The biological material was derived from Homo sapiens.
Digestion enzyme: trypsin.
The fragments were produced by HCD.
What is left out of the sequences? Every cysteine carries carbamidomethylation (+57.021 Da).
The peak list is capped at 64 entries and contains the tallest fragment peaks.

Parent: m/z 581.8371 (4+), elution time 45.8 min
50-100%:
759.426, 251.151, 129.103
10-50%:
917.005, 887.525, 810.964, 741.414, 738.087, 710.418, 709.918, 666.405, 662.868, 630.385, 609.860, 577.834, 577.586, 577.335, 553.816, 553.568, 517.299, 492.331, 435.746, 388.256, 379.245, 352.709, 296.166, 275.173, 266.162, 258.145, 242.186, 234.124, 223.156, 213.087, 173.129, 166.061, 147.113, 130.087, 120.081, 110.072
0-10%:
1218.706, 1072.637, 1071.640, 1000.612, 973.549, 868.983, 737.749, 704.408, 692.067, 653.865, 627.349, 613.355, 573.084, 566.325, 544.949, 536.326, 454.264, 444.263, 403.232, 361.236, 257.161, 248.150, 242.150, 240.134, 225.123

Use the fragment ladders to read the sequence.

For the precursor at m/z 581.8371 in charge state 4+, the neutral mass is 2323.319 Da.

Here is the y series, read from the C-terminus and starting from water plus a proton (19.018):
y1 147.113: +128.095 = K
y2 275.173: +128.060 = Q
y3 388.256: +113.083 = L/I
y4 517.299: +129.043 = maybe E
y5 630.385: +113.086 = L/I
y6 759.426: +129.041 = E
y7 887.525: +128.099 = K
y8 1000.612: +113.087 = L/I
y9 1071.640: +71.028 = A
y10 1218.706: +147.066 = F
Between the last y ion and the whole peptide (MH+): 1105.62 = a stretch that the mass alone does not identify

Take a proton (1.007) as the start and read the b series from the N-terminus:
b2 251.151: +250.144 = possibly H + L/I (order not shown)
b3 379.245: +128.094 = K
b4 492.331: +113.086 = L/I
b6 704.408: +212.077 = possibly D + P (order not shown)

Across the two ladders, b 704.408 to the complement of y 1218.706: 402.22 = a stretch that the mass alone does not identify

Putting the steps together: <250.144>KL<212.077><402.22>FALKEL<129.043>LQK. This is not a full sequence. Read L as L or I.

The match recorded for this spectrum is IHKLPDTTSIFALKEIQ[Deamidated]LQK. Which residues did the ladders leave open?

250.144 = IH (calculated 250.143)
212.077 = PD (calculated 212.080)
402.22 = TTSI (calculated 402.211)
129.043 = Q[Deamidated] (calculated 129.043)
Calculated mass 2323.315 Da; observed 2323.319 Da.

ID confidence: 99%
Explained peaks:
110.072 imm. H
120.081 imm. F
129.103 y1-18
130.087 y1-17
147.113 y1
213.087 int. PD
223.156 a2
242.150 int. LQ
242.186 int. KL
251.151 b2
257.161 y2-18
258.145 y2-17
266.162 int. HK
275.173 y2
352.709 b6^2
361.236 b3-18
379.245 b3
388.256 y3
403.232 b7^2
435.746 y7-17^2
444.263 y7^2
454.264 int. KLPD
492.331 b4
517.299 y4
536.326 y9^2
553.568 y19^4
553.816 b10^2
577.335 parent-18^4
577.586 parent-17^4
577.834 parent-17^4 13C
609.860 y10^2
613.355 y5-17
627.349 b11^2
630.385 y5
653.865 b12-18^2
662.868 b12^2
666.405 y11^2
692.067 y18^3
704.408 b6
709.918 y12^2
710.418 y12^2 13C
737.749 y19^3
738.087 y19^3 13C
741.414 y6-18
759.426 y6
810.964 y14^2
887.525 y7
917.005 y16^2
973.549 y17^2
1000.612 y8
1071.640 y9
1072.637 y9 13C
1218.706 y10